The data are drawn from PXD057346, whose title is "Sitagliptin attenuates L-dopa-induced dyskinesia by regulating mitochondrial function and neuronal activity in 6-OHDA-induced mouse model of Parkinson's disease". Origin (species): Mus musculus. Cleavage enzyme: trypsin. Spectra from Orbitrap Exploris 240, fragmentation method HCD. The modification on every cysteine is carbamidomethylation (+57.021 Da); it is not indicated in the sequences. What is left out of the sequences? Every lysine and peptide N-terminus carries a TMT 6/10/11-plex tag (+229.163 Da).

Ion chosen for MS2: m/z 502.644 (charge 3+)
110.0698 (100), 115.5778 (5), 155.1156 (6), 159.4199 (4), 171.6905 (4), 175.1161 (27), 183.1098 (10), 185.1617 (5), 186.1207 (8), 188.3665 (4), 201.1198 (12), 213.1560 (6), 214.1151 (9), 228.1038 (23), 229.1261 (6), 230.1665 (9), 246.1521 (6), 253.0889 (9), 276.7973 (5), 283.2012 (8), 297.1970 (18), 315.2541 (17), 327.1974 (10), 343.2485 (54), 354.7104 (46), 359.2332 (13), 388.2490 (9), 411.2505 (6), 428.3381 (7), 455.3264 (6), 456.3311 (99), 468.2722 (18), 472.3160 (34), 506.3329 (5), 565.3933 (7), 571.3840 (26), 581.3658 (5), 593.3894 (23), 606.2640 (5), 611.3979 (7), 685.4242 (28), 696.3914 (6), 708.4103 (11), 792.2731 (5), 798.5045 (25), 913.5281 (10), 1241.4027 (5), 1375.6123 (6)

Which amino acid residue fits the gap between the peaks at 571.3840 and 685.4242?
Spacing 114.0402 -> asparagine (N), residue mass 114.0429.

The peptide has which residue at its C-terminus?
R, arginine.

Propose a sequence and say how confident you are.
LIHN(+0.98)LNVILAR (prob. 99%)

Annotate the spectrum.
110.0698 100 imm H
115.5778 5 ?
155.1156 6 ?
159.4199 4 ?
171.6905 4 ?
175.1161 27 y1
183.1098 10 ?
185.1617 5 internal VI-CO
186.1207 8 internal NV-CO
188.3665 4 ?
201.1198 12 ?
213.1560 6 internal VI
214.1151 9 internal NV
228.1038 23 ?
229.1261 6 y2-NH3
230.1665 9 tag ion
246.1521 6 y2
253.0889 9 internal HN(+0.98)
276.7973 5 ?
283.2012 8 ?
297.1970 18 b3^2
315.2541 17 a1
327.1974 10 internal LNV
343.2485 54 b1
354.7104 46 b4^2
359.2332 13 y3
388.2490 9 ?
411.2505 6 b5^2
428.3381 7 a2
455.3264 6 ?
456.3311 99 b2
468.2722 18 b6^2
472.3160 34 y4
506.3329 5 ?
565.3933 7 a3
571.3840 26 y5
581.3658 5 ?
593.3894 23 b3
606.2640 5 ?
611.3979 7 ?
685.4242 28 y6
696.3914 6 ?
708.4103 11 b4
792.2731 5 ?
798.5045 25 y7
913.5281 10 y8
1241.4027 5 ?
1375.6123 6 ?

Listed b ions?
b1, b2, b3, b4, b5 and b6.